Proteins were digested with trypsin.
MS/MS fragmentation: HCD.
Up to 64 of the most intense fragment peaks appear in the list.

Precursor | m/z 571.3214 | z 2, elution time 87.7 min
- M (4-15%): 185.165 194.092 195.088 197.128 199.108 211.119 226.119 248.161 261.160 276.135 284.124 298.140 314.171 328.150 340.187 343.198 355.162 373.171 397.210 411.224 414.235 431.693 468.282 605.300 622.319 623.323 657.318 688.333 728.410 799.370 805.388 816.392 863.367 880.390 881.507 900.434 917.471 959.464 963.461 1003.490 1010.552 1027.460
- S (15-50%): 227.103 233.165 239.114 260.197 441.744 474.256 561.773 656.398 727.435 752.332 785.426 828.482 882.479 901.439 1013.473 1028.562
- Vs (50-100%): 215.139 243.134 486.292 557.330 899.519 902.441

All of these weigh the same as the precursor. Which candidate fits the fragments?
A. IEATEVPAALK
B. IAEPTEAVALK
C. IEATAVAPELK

Option C.

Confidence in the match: 0.90
Annotated peaks:
260.197	y2
486.292	y4
557.330	y5
656.398	y6
727.435	y7
828.482	y8
899.519	y9
1028.562	y10
243.134	b2
314.171	b3
468.282	y4-H2O
881.507	y9-H2O
1010.552	y10-H2O
397.210	b4-H2O
215.139	a2
199.108	PE-CO internal
227.103	PE internal
298.140	APE internal
340.187	PEL internal
343.198	ATAV internal
373.171	EATA internal
411.224	APEL internal